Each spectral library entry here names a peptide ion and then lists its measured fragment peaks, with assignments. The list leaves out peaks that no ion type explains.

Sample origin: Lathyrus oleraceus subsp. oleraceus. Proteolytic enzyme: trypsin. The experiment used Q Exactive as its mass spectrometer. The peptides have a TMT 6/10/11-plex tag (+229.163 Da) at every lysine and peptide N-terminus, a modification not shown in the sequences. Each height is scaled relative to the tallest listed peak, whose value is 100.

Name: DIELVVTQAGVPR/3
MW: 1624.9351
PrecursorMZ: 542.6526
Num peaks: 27
158.092 4 y1-NH3
175.119 9 y1
183.113 3 internal VT-H2O
200.103 2 internal QA
201.123 3 internal VT
230.113 9 internal TQ
230.170 4 intact tag
255.145 28 y2-NH3
272.171 19 y2
345.197 19 b1
358.171 3 internal TQAG
371.240 3 y3
428.261 23 y4
430.286 7 a2
458.281 17 b2
499.298 28 y5
559.329 13 a3
587.323 100 b3
610.330 7 y6-NH3
627.357 14 y6
672.412 15 a4
700.407 83 b4
728.404 23 y7
771.480 6 a5
799.476 34 b5
827.473 11 y8
898.543 3 b6
Match probability: 0.99

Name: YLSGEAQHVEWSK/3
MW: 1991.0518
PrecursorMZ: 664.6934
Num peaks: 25
110.072 100 H immonium
187.071 4 internal GE
209.140 12 internal HV-CO
230.170 58 intact tag
237.135 8 internal HV
365.239 8 a1
376.276 23 y1
393.233 24 b1
463.308 35 y2
478.323 5 a2
506.318 21 b2
593.349 17 b3
649.387 23 y3
650.372 25 b4
751.419 24 a5
760.419 12 y4-H2O
778.430 31 y4
779.415 97 b5
822.456 10 a6
850.451 58 b6
877.498 21 y5
950.514 21 a7
978.509 73 b7
1087.573 6 a8
1115.569 11 b8
Match probability: 0.99